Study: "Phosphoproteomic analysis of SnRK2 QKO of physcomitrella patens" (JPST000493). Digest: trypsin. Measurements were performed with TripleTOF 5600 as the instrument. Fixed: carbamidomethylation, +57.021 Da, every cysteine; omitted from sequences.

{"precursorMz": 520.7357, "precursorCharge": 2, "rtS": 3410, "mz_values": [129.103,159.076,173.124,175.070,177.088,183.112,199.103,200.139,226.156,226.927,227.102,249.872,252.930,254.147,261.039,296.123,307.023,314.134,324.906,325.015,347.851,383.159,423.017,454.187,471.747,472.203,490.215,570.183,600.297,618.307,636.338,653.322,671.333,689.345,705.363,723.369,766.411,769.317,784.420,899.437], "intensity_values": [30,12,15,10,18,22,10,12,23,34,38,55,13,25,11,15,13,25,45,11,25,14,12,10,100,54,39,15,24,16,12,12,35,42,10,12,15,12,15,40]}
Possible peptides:
#1 ASIAKPES[+79.9663]SA, probability 0.75
#2 AS[+79.9663]IAKPESSA, probability 0.20
The site of the modification is ambiguous.
Observed mass: 1039.457 Da
Peak identities under the best match:
b2: 159.076
y2: 177.088
b3-18: 254.147
precursor-98^2+: 471.747
y5-98: 472.203
y5: 570.183
y6-98: 600.297
y7-98: 671.333
b8-98: 766.411
y7: 769.317
y8-98: 784.420